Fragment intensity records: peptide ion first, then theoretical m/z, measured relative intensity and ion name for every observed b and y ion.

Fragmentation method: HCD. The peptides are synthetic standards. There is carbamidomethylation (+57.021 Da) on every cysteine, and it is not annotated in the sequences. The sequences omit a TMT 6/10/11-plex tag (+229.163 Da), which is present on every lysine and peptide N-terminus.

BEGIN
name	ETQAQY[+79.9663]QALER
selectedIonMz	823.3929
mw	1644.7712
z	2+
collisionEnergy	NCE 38
#Peak m/z	rel. int.	Ion
175.1190	1000	y1
304.1616	240	y2
359.2128	660	b1
417.2456	150	y3
460.2605	270	b2
488.2827	120	y4
588.3190	420	b3
616.3413	70	y5
659.3562	320	b4
787.4147	380	b5
859.3710	60	y6
987.4296	30	y7
1030.4445	90	b6
1058.4667	140	y8
1158.5029	90	b7
1186.5253	20	y9
1229.5400	80	b8
1287.5729	100	y10
1342.6241	20	b9
1471.6667	100	b10
END

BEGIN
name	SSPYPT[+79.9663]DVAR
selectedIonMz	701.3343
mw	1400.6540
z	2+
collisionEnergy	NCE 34
#Peak m/z	rel. int.	Ion
175.1190	580	y1
246.1561	70	y2
317.2022	310	b1
345.2245	1000	y3
404.2343	430	b2
460.2514	110	y4
664.3503	630	b4
END

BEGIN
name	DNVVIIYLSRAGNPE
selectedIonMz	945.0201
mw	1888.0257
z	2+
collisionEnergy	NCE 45
#Peak m/z	rel. int.	Ion
148.0604	20	y1
245.1132	590	y2
345.1971	810	b1
459.2401	1000	b2
558.3085	800	b3
643.3158	40	y6
657.3769	820	b4
730.3478	50	y7
770.4610	500	b5
843.4319	30	y8
883.5450	210	b6
1006.4952	50	y9
1046.6084	50	b7
1119.5793	60	y10
1232.6633	60	y11
1331.7318	30	y12
1544.8431	30	y14
END

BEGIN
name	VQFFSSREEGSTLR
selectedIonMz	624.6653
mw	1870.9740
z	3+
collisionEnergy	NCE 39
#Peak m/z	rel. int.	Ion
175.1190	1000	y1
288.2030	90	y2
329.2386	340	b1
389.2507	70	y3
457.2972	650	b2
474.2489	30	y8(2+)
476.2827	70	y4
517.7649	30	y9(2+)
533.3042	430	y5
541.3032	100	b7(2+)
561.2809	40	y10(2+)
604.3656	520	b3
605.8245	40	b8(2+)
634.8151	50	y11(2+)
662.3468	240	y6
670.3458	130	b9(2+)
698.8566	90	b10(2+)
708.3493	100	y12(2+)
742.3726	180	b11(2+)
751.4340	180	b4
772.3786	240	y13(2+)
791.3893	270	y7
792.8964	270	b12(2+)
838.4661	120	b5
849.4385	150	b13(2+)
925.4981	20	b6
END

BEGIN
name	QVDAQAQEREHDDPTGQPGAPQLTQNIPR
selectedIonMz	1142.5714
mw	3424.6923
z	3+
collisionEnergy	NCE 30
#Peak m/z	rel. int.	Ion
272.1717	20	y2
358.2288	40	b1
457.2972	20	b2
572.3242	140	b3
628.3333	10	b9(2+)
646.3595	20	y12(2+)
692.8546	20	b10(2+)
761.3840	30	b11(2+)
771.4199	10	b5
818.8975	320	b12(2+)
837.9497	20	y16(2+)
876.4109	1000	b13(2+)
975.4612	20	b15(2+)
1003.9719	20	b16(2+)
1066.6003	60	y9
1068.0012	140	b17(2+)
1099.5581	20	b8
1145.0383	20	b19(2+)
1164.0780	30	y21(2+)
1180.5569	90	b20(2+)
1228.5992	10	y22(2+)
1291.7117	100	y12
1427.6949	110	y26(2+)
1485.2085	20	y27(2+)
1521.7607	10	b11
1534.7427	30	y28(2+)
1636.7877	10	b12
1674.8922	240	y16
1789.9192	50	y17
END

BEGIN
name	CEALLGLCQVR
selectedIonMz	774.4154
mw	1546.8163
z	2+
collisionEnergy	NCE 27
#Peak m/z	rel. int.	Ion
175.1190	1000	y1
274.1874	150	y2
390.2009	710	b1
402.2459	80	y3
519.2435	980	b2
562.2766	220	y4
590.2806	600	b3
675.3607	150	y5
703.3646	860	b4
732.3821	880	y6
816.4487	780	b5
845.4662	440	y7
873.4702	460	b6
958.5502	260	y8
986.5542	480	b7
1029.5874	470	y9
1146.5848	90	b8
1158.6300	270	y10
1274.6434	130	b9
1373.7119	130	b10
END

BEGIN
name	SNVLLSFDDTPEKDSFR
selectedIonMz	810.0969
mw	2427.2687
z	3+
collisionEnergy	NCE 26
#Peak m/z	rel. int.	Ion
175.1190	60	y1
317.2022	30	b1
322.1874	10	y2
409.2194	280	y3
431.2452	30	b2
441.2558	80	y5(2+)
524.2463	20	y4
530.3136	70	b3
554.3034	110	y7(2+)
604.8273	1000	y8(2+)
643.3976	90	b4
662.3408	390	y9(2+)
719.8542	20	y10(2+)
756.4817	100	b5
793.3884	20	y11(2+)
836.9044	60	y12(2+)
843.5137	40	b6
893.4465	60	y13(2+)
949.9885	60	y14(2+)
953.0221	20	b13(2+)
990.5822	20	b7
999.5227	20	y15(2+)
1010.5468	340	y6
1054.0516	10	b15(2+)
1056.5442	30	y16(2+)
1105.6091	140	b8
1107.5996	50	y7
1127.5858	70	b16(2+)
1208.6472	10	y8
1220.6360	280	b9
1547.7791	20	b12
END

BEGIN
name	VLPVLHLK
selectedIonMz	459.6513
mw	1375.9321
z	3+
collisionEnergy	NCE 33
#Peak m/z	rel. int.	Ion
313.7130	520	y3(2+)
329.2386	150	b1
370.2550	70	y4(2+)
376.2757	640	y1
442.3227	710	b2
444.7971	130	b6(2+)
468.3156	60	y6(2+)
489.3598	1000	y2
501.3391	20	b7(2+)
524.8577	30	y7(2+)
539.3754	80	b3
626.4187	400	y3
638.4438	730	b4
739.5027	90	y4
751.5280	580	b5
838.5712	10	y5
888.5869	10	b6
935.6240	20	y6
END

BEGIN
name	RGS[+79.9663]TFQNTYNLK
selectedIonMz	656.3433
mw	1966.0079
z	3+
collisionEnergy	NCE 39
#Peak m/z	rel. int.	Ion
193.6393	50	b1(2+)
222.1500	60	b2(2+)
305.6492	50	b3(2+)
356.1730	10	b4(2+)
376.2757	1000	y1
386.2713	120	b1
429.7072	20	b5(2+)
434.2605	10	y5(2+)
443.2928	40	b2
489.3598	450	y2
493.7365	100	b6(2+)
550.7580	70	b7(2+)
603.4027	480	y3
628.8455	60	y8(2+)
766.4661	220	y4
867.5137	70	y5
981.5566	50	y6
END

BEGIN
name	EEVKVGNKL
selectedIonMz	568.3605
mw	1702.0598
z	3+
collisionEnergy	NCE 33
#Peak m/z	rel. int.	Ion
132.1019	30	y1
359.2128	850	b1
472.7945	930	b4(2+)
488.2554	910	b2
489.3598	280	y2
522.3287	860	b5(2+)
550.8394	340	b6(2+)
558.8789	560	y6(2+)
587.3238	280	b3
603.4027	270	y3
607.8609	340	b7(2+)
608.4131	1000	y7(2+)
660.4242	960	y4
672.9344	590	y8(2+)
759.4926	460	y5
944.5817	80	b4
END

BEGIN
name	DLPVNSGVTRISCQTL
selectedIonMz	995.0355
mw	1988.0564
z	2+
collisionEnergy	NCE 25
#Peak m/z	rel. int.	Ion
345.1971	964	b1
361.2082	36	y3
458.2812	1000	b2
555.3340	71	b3
608.2708	71	y5
634.8616	71	b10(2+)
654.4024	179	b4
691.4037	71	b11(2+)
766.3985	36	y14(2+)
768.4453	107	b5
814.9350	107	b13(2+)
822.9406	71	y15(2+)
855.4774	107	b6
878.9643	322	b14(2+)
929.4882	536	b15(2+)
978.5037	71	y8
1011.5672	107	b8
1134.5936	71	y10
1221.6256	107	y11
1335.6686	107	y12
1531.7897	536	y14
1644.8738	250	y15
END

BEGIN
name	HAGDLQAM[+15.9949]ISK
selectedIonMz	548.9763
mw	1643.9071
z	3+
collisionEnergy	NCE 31
#Peak m/z	rel. int.	Ion
288.6996	10	y3(2+)
305.6609	230	b4(2+)
362.2030	150	b5(2+)
367.2291	50	b1
376.2757	190	y1
397.7358	30	y5(2+)
426.2323	650	b6(2+)
438.2662	30	b2
461.7508	650	b7(2+)
463.3078	1000	y2
495.2877	30	b3
535.2686	220	b8(2+)
576.3918	550	y3
610.3146	330	b4
723.3987	380	b5
794.4644	140	y5
851.4573	230	b6
922.4944	120	b7
1069.5298	30	b8
END

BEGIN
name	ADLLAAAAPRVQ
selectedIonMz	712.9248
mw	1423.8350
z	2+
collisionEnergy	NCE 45
#Peak m/z	rel. int.	Ion
147.0764	100	y1
246.1448	100	y2
301.2073	170	b1
402.2459	10	y3
416.2343	1000	b2
499.2987	140	y4
529.3184	450	b3
570.3358	40	y5
590.3560	20	b10(2+)
641.3729	50	y6
642.4024	370	b4
712.4100	60	y7
713.4395	430	b5
783.4471	100	y8
784.4766	290	b6
855.5137	130	b7
896.5312	50	y9
926.5508	50	b8
1009.6153	110	y10
1124.6422	30	y11
END